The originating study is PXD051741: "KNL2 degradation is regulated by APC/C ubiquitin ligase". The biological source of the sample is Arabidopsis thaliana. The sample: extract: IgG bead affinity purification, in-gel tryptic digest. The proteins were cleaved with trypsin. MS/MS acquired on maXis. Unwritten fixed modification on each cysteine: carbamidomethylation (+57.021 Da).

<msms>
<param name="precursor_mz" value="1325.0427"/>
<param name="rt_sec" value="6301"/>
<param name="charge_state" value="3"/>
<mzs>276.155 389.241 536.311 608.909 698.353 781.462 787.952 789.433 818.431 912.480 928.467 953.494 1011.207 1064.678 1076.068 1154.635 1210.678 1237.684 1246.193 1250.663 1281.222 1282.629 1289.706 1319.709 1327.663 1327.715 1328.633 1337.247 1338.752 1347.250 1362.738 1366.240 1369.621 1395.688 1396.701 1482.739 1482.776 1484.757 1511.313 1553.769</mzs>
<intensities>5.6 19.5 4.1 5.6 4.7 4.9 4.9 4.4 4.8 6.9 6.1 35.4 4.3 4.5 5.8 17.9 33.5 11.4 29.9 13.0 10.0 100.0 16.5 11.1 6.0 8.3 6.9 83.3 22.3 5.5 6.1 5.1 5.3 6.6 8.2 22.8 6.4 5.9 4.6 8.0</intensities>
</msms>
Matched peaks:
- 276.155: y2
- 389.241: y3
- 536.311: y4
- 928.467: y7
- 1282.629: y10
- 1395.688: y11
- 698.353: y11^2
- 1482.739: y12
- 1553.769: y13
- 953.494: b9
- 1250.663: b12
- 1396.701: y11 M+1
ID: LPDSEIGQIPTVIFGTVNGVIGVIASLPQEQYTFLEK, probable, 90%
Chemical formula: C183H290N42O56; Error: -1.8 ppm; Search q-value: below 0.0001; Residues whose order the peaks leave open: L1-I9, P10-V12, I13-I24, P28-E30, Q31-T33, E36-K37